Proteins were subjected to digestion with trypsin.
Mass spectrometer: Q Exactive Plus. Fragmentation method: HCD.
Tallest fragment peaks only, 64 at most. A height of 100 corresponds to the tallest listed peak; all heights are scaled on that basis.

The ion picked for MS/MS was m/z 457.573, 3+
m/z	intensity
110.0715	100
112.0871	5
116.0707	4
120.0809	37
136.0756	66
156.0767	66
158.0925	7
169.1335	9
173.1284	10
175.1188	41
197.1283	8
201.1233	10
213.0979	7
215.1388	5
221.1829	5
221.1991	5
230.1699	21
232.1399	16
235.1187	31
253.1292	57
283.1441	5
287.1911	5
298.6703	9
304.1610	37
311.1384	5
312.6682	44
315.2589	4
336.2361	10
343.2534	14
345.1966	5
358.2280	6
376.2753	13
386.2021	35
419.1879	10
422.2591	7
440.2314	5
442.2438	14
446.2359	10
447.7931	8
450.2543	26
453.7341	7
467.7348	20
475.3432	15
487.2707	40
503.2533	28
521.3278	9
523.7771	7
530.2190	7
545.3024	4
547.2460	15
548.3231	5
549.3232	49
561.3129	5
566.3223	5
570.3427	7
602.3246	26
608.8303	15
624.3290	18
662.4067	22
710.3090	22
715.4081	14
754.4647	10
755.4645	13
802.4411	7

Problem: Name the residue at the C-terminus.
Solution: That is histidine (H).

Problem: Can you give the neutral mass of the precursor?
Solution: A neutral mass of 1369.697 Da follows from (m/z − 1.00728) × 3.

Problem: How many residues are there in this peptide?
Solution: Peptide length = 10 residues.

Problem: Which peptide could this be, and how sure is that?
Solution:
  [TMT6plex]-GAEHFYAIPH: 99%

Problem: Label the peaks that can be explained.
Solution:
m/z 110.0715: imm. H
m/z 120.0809: imm. F
m/z 136.0756: imm. Y
m/z 156.0767: y(1)
m/z 230.1699: whole tag
m/z 235.1187: y(2)-H2O
m/z 253.1292: y(2)
m/z 283.1441: int FY-CO
m/z 287.1911: b(1)
m/z 311.1384: int FY
m/z 312.6682: b(4)++
m/z 358.2280: b(2)
m/z 386.2021: b(5)++
m/z 467.7348: b(6)++
m/z 487.2707: b(3)
m/z 503.2533: b(7)++
m/z 624.3290: b(4)

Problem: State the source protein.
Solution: Xanthine dehydrogenase family protein molybdopterin-binding subunit (E8L03_01730, A0ABX6NAW0), residues 527 to 536; number of other genes with the same peptide: 1.

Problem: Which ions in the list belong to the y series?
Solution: y1 and y2.

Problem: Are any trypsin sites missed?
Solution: Missed cleavages: none.